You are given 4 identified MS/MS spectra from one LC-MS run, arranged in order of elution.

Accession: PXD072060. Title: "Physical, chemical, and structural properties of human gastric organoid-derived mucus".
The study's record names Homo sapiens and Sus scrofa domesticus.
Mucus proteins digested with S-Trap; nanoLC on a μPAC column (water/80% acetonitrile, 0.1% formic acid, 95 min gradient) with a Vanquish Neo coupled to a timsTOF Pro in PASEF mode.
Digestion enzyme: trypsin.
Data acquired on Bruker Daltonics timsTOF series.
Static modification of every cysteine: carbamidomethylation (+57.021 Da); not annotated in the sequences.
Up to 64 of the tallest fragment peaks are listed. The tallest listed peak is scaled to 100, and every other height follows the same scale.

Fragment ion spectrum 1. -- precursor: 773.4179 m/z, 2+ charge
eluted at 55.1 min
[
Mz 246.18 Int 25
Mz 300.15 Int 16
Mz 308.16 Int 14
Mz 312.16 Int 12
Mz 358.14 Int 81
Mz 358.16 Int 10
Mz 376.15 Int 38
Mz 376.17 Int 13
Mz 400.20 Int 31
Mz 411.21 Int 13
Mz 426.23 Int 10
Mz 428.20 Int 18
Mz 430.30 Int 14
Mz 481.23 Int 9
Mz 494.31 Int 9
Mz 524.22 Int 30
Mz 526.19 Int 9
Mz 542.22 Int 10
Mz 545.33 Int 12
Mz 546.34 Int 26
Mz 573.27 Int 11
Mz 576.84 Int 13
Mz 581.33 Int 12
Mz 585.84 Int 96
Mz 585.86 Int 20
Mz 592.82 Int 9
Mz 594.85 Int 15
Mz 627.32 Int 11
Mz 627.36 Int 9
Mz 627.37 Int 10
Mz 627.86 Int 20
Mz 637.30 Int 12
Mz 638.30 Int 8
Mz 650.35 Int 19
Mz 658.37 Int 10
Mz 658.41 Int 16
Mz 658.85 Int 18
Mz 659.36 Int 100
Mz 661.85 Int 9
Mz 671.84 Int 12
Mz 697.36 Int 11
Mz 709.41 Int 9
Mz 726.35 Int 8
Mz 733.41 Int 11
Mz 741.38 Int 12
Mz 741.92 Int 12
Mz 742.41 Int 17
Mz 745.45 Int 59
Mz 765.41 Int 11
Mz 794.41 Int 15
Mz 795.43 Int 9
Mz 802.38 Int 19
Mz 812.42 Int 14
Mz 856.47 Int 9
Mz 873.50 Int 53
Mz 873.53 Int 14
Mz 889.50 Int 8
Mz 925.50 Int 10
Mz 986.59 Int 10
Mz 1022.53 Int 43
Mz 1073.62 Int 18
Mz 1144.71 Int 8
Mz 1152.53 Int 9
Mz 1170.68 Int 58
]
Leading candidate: EVM(+15.99)PSIQSLDALVK [99%]
Mass error: +6.0 ppm; Taxon: Homo sapiens; Observed mass: 1544.821 Da
Peak assignments:
[
Mz 246.18 Int 25 = unassigned
Mz 300.15 Int 16 = unassigned
Mz 308.16 Int 14 = unassigned
Mz 312.16 Int 12 = unassigned
Mz 358.14 Int 81 = b(3)-H2O
Mz 358.16 Int 10 = unassigned
Mz 376.15 Int 38 = b(3)
Mz 376.17 Int 13 = unassigned
Mz 400.20 Int 31 = unassigned
Mz 411.21 Int 13 = unassigned
Mz 426.23 Int 10 = unassigned
Mz 428.20 Int 18 = unassigned
Mz 430.30 Int 14 = y(4)
Mz 481.23 Int 9 = unassigned
Mz 494.31 Int 9 = unassigned
Mz 524.22 Int 30 = unassigned
Mz 526.19 Int 9 = unassigned
Mz 542.22 Int 10 = unassigned
Mz 545.33 Int 12 = y(5)
Mz 546.34 Int 26 = unassigned
Mz 573.27 Int 11 = unassigned
Mz 576.84 Int 13 = y(11)-H2O 2+
Mz 581.33 Int 12 = unassigned
Mz 585.84 Int 96 = y(11) 2+
Mz 585.86 Int 20 = unassigned
Mz 592.82 Int 9 = unassigned
Mz 594.85 Int 15 = unassigned
Mz 627.32 Int 11 = unassigned
Mz 627.36 Int 9 = y(12)-CH4SO 2+
Mz 627.37 Int 10 = unassigned
Mz 627.86 Int 20 = unassigned
Mz 637.30 Int 12 = unassigned
Mz 638.30 Int 8 = unassigned
Mz 650.35 Int 19 = y(12)-H2O 2+
Mz 658.37 Int 10 = unassigned
Mz 658.41 Int 16 = y(6)
Mz 658.85 Int 18 = unassigned
Mz 659.36 Int 100 = y(12) 2+
Mz 661.85 Int 9 = unassigned
Mz 671.84 Int 12 = unassigned
Mz 697.36 Int 11 = unassigned
Mz 709.41 Int 9 = unassigned
Mz 726.35 Int 8 = unassigned
Mz 733.41 Int 11 = unassigned
Mz 741.38 Int 12 = unassigned
Mz 741.92 Int 12 = unassigned
Mz 742.41 Int 17 = unassigned
Mz 745.45 Int 59 = y(7)
Mz 765.41 Int 11 = unassigned
Mz 794.41 Int 15 = unassigned
Mz 795.43 Int 9 = unassigned
Mz 802.38 Int 19 = unassigned
Mz 812.42 Int 14 = unassigned
Mz 856.47 Int 9 = unassigned
Mz 873.50 Int 53 = y(8)
Mz 873.53 Int 14 = unassigned
Mz 889.50 Int 8 = unassigned
Mz 925.50 Int 10 = unassigned
Mz 986.59 Int 10 = y(9)
Mz 1022.53 Int 43 = unassigned
Mz 1073.62 Int 18 = y(10)
Mz 1144.71 Int 8 = unassigned
Mz 1152.53 Int 9 = unassigned
Mz 1170.68 Int 58 = y(11)
]

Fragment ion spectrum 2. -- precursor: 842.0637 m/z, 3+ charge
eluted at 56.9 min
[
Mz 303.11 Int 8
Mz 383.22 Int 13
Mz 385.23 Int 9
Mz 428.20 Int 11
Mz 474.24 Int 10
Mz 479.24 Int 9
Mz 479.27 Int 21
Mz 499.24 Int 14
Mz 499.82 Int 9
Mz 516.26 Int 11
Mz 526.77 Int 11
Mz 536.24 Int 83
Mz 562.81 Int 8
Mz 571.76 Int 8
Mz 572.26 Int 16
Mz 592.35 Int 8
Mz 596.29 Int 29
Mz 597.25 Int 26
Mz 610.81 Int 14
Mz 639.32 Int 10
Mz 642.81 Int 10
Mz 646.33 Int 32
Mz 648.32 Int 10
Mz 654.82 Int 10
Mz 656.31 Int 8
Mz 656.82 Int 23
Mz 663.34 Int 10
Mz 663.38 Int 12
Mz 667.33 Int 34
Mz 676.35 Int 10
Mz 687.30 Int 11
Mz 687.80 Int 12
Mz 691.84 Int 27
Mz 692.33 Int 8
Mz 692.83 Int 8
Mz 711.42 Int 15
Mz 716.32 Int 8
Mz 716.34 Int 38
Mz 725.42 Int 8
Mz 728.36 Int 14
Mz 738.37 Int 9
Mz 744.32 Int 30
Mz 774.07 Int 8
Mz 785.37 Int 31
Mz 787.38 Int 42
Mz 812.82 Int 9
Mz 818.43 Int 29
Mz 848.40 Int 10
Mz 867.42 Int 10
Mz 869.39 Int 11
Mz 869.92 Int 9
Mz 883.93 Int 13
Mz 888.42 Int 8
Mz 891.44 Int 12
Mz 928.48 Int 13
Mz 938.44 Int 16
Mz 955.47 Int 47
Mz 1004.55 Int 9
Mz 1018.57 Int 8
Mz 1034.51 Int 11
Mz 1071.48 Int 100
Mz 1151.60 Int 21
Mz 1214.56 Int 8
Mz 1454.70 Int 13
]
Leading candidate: LSCIGGQAPAPVCAAPMVFFDCR [90%]
Mass error: +6.4 ppm; Taxon: Homo sapiens; Observed mass: 2523.169 Da
Peak assignments:
[
Mz 303.11 Int 8 = int. CAA
Mz 383.22 Int 13 = unassigned
Mz 385.23 Int 9 = unassigned
Mz 428.20 Int 11 = int. APVC
Mz 474.24 Int 10 = b(4)
Mz 479.24 Int 9 = unassigned
Mz 479.27 Int 21 = unassigned
Mz 499.24 Int 14 = int. PVCAA
Mz 499.82 Int 9 = unassigned
Mz 516.26 Int 11 = unassigned
Mz 526.77 Int 11 = unassigned
Mz 536.24 Int 83 = y(8) 2+
Mz 562.81 Int 8 = unassigned
Mz 571.76 Int 8 = y(9) 2+
Mz 572.26 Int 16 = unassigned
Mz 592.35 Int 8 = unassigned
Mz 596.29 Int 29 = int. PAPVCA
Mz 597.25 Int 26 = y(4)
Mz 610.81 Int 14 = unassigned
Mz 639.32 Int 10 = unassigned
Mz 642.81 Int 10 = unassigned
Mz 646.33 Int 32 = unassigned
Mz 648.32 Int 10 = unassigned
Mz 654.82 Int 10 = unassigned
Mz 656.31 Int 8 = unassigned
Mz 656.82 Int 23 = unassigned
Mz 663.34 Int 10 = unassigned
Mz 663.38 Int 12 = unassigned
Mz 667.33 Int 34 = unassigned
Mz 676.35 Int 10 = unassigned
Mz 687.30 Int 11 = y(11) 2+
Mz 687.80 Int 12 = y(11) 2+ M+1
Mz 691.84 Int 27 = unassigned
Mz 692.33 Int 8 = unassigned
Mz 692.83 Int 8 = unassigned
Mz 711.42 Int 15 = unassigned
Mz 716.32 Int 8 = unassigned
Mz 716.34 Int 38 = b(7)
Mz 725.42 Int 8 = unassigned
Mz 728.36 Int 14 = unassigned
Mz 738.37 Int 9 = unassigned
Mz 744.32 Int 30 = y(5)
Mz 774.07 Int 8 = unassigned
Mz 785.37 Int 31 = y(13) 2+
Mz 787.38 Int 42 = b(8)
Mz 812.82 Int 9 = unassigned
Mz 818.43 Int 29 = unassigned
Mz 848.40 Int 10 = unassigned
Mz 867.42 Int 10 = unassigned
Mz 869.39 Int 11 = unassigned
Mz 869.92 Int 9 = unassigned
Mz 883.93 Int 13 = unassigned
Mz 888.42 Int 8 = unassigned
Mz 891.44 Int 12 = unassigned
Mz 928.48 Int 13 = unassigned
Mz 938.44 Int 16 = b(10)-NH3
Mz 955.47 Int 47 = b(10)
Mz 1004.55 Int 9 = unassigned
Mz 1018.57 Int 8 = unassigned
Mz 1034.51 Int 11 = b(11)-H2O
Mz 1071.48 Int 100 = y(8)
Mz 1151.60 Int 21 = b(12)
Mz 1214.56 Int 8 = unassigned
Mz 1454.70 Int 13 = unassigned
]

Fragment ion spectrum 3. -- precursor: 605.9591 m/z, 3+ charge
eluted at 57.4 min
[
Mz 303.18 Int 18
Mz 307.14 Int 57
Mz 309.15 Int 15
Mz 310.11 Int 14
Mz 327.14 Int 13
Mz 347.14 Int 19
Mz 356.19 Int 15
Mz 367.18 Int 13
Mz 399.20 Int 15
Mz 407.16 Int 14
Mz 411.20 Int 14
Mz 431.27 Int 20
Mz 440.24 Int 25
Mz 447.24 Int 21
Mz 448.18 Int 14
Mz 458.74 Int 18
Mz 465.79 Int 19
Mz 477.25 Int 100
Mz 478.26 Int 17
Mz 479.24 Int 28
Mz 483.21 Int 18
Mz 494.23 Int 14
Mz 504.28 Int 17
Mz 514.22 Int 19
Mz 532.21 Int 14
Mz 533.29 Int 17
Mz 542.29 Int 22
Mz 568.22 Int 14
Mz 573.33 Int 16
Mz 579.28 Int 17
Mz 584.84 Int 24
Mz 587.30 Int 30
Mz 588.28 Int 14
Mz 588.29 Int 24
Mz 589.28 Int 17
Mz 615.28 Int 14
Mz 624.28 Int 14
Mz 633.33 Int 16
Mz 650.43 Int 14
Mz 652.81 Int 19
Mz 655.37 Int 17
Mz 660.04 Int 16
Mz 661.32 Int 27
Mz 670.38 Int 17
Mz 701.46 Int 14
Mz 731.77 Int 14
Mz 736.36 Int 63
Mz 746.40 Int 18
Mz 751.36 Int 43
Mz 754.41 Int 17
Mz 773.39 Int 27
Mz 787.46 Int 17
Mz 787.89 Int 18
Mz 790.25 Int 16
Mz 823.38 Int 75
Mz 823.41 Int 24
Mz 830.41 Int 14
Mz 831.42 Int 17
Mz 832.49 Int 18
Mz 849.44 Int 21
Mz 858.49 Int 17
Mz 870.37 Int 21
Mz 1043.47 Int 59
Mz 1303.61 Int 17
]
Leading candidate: GWAPTFLGYSMQGLCK [99%]
Mass error: +3.9 ppm; Taxon: Homo sapiens; Observed mass: 1814.855 Da
Peak assignments:
[
Mz 303.18 Int 18 = unassigned
Mz 307.14 Int 57 = y(2)
Mz 309.15 Int 15 = unassigned
Mz 310.11 Int 14 = unassigned
Mz 327.14 Int 13 = unassigned
Mz 347.14 Int 19 = int. SMQ
Mz 356.19 Int 15 = unassigned
Mz 367.18 Int 13 = unassigned
Mz 399.20 Int 15 = unassigned
Mz 407.16 Int 14 = unassigned
Mz 411.20 Int 14 = unassigned
Mz 431.27 Int 20 = unassigned
Mz 440.24 Int 25 = unassigned
Mz 447.24 Int 21 = unassigned
Mz 448.18 Int 14 = unassigned
Mz 458.74 Int 18 = unassigned
Mz 465.79 Int 19 = unassigned
Mz 477.25 Int 100 = y(4)
Mz 478.26 Int 17 = unassigned
Mz 479.24 Int 28 = unassigned
Mz 483.21 Int 18 = unassigned
Mz 494.23 Int 14 = unassigned
Mz 504.28 Int 17 = unassigned
Mz 514.22 Int 19 = unassigned
Mz 532.21 Int 14 = unassigned
Mz 533.29 Int 17 = unassigned
Mz 542.29 Int 22 = unassigned
Mz 568.22 Int 14 = unassigned
Mz 573.33 Int 16 = unassigned
Mz 579.28 Int 17 = unassigned
Mz 584.84 Int 24 = unassigned
Mz 587.30 Int 30 = unassigned
Mz 588.28 Int 14 = y(5)-NH3
Mz 588.29 Int 24 = unassigned
Mz 589.28 Int 17 = unassigned
Mz 615.28 Int 14 = unassigned
Mz 624.28 Int 14 = unassigned
Mz 633.33 Int 16 = unassigned
Mz 650.43 Int 14 = unassigned
Mz 652.81 Int 19 = unassigned
Mz 655.37 Int 17 = unassigned
Mz 660.04 Int 16 = unassigned
Mz 661.32 Int 27 = unassigned
Mz 670.38 Int 17 = unassigned
Mz 701.46 Int 14 = unassigned
Mz 731.77 Int 14 = unassigned
Mz 736.36 Int 63 = y(6)
Mz 746.40 Int 18 = unassigned
Mz 751.36 Int 43 = y(13) 2+
Mz 754.41 Int 17 = unassigned
Mz 773.39 Int 27 = b(7)
Mz 787.46 Int 17 = unassigned
Mz 787.89 Int 18 = unassigned
Mz 790.25 Int 16 = unassigned
Mz 823.38 Int 75 = y(7)
Mz 823.41 Int 24 = unassigned
Mz 830.41 Int 14 = b(8)
Mz 831.42 Int 17 = unassigned
Mz 832.49 Int 18 = unassigned
Mz 849.44 Int 21 = unassigned
Mz 858.49 Int 17 = unassigned
Mz 870.37 Int 21 = unassigned
Mz 1043.47 Int 59 = y(9)
Mz 1303.61 Int 17 = y(11)
]

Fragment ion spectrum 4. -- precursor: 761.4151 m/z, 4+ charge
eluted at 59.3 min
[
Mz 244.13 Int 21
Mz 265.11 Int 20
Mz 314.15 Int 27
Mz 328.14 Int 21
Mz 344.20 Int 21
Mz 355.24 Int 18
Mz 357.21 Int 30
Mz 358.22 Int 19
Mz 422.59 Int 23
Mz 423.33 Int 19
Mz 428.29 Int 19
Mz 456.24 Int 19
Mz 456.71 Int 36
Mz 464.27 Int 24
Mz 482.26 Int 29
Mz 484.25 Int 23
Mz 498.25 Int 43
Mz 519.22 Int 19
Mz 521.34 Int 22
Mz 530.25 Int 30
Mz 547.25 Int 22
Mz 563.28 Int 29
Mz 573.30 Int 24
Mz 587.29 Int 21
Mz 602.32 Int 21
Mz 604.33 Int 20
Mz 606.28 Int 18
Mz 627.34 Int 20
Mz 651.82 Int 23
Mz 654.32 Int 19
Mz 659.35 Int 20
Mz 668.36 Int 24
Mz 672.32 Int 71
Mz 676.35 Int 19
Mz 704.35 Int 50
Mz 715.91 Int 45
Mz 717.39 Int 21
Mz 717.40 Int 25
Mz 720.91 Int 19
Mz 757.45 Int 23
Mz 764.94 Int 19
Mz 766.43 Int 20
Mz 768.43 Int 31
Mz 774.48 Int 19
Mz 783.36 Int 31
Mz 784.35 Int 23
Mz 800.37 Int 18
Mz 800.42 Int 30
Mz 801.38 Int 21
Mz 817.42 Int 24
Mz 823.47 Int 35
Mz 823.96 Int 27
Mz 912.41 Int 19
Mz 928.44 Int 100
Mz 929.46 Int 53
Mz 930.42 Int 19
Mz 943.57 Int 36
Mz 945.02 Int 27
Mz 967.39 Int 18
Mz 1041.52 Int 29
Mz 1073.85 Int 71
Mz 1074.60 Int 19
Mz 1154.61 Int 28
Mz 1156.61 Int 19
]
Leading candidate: GSVLVNGHPVLLPFSQSGVLIQQSSSYTK [90%]
Mass error: +4.2 ppm; Taxon: Homo sapiens; Observed mass: 3041.631 Da
Peak assignments:
[
Mz 244.13 Int 21 = b(3)
Mz 265.11 Int 20 = unassigned
Mz 314.15 Int 27 = unassigned
Mz 328.14 Int 21 = unassigned
Mz 344.20 Int 21 = unassigned
Mz 355.24 Int 18 = unassigned
Mz 357.21 Int 30 = b(4)
Mz 358.22 Int 19 = unassigned
Mz 422.59 Int 23 = unassigned
Mz 423.33 Int 19 = unassigned
Mz 428.29 Int 19 = unassigned
Mz 456.24 Int 19 = unassigned
Mz 456.71 Int 36 = unassigned
Mz 464.27 Int 24 = unassigned
Mz 482.26 Int 29 = unassigned
Mz 484.25 Int 23 = unassigned
Mz 498.25 Int 43 = y(4)
Mz 519.22 Int 19 = unassigned
Mz 521.34 Int 22 = unassigned
Mz 530.25 Int 30 = unassigned
Mz 547.25 Int 22 = int. PFSQS
Mz 563.28 Int 29 = unassigned
Mz 573.30 Int 24 = unassigned
Mz 587.29 Int 21 = unassigned
Mz 602.32 Int 21 = unassigned
Mz 604.33 Int 20 = unassigned
Mz 606.28 Int 18 = unassigned
Mz 627.34 Int 20 = b(7)
Mz 651.82 Int 23 = unassigned
Mz 654.32 Int 19 = y(6)-H2O
Mz 659.35 Int 20 = unassigned
Mz 668.36 Int 24 = unassigned
Mz 672.32 Int 71 = y(6)
Mz 676.35 Int 19 = unassigned
Mz 704.35 Int 50 = unassigned
Mz 715.91 Int 45 = b(14) 2+
Mz 717.39 Int 21 = unassigned
Mz 717.40 Int 25 = unassigned
Mz 720.91 Int 19 = unassigned
Mz 757.45 Int 23 = unassigned
Mz 764.94 Int 19 = unassigned
Mz 766.43 Int 20 = unassigned
Mz 768.43 Int 31 = unassigned
Mz 774.48 Int 19 = unassigned
Mz 783.36 Int 31 = y(7)-NH3
Mz 784.35 Int 23 = unassigned
Mz 800.37 Int 18 = y(7)
Mz 800.42 Int 30 = unassigned
Mz 801.38 Int 21 = unassigned
Mz 817.42 Int 24 = unassigned
Mz 823.47 Int 35 = b(16) 2+
Mz 823.96 Int 27 = unassigned
Mz 912.41 Int 19 = unassigned
Mz 928.44 Int 100 = y(8)
Mz 929.46 Int 53 = unassigned
Mz 930.42 Int 19 = unassigned
Mz 943.57 Int 36 = unassigned
Mz 945.02 Int 27 = b(19) 2+
Mz 967.39 Int 18 = unassigned
Mz 1041.52 Int 29 = y(9)
Mz 1073.85 Int 71 = unassigned
Mz 1074.60 Int 19 = unassigned
Mz 1154.61 Int 28 = y(10)
Mz 1156.61 Int 19 = unassigned
]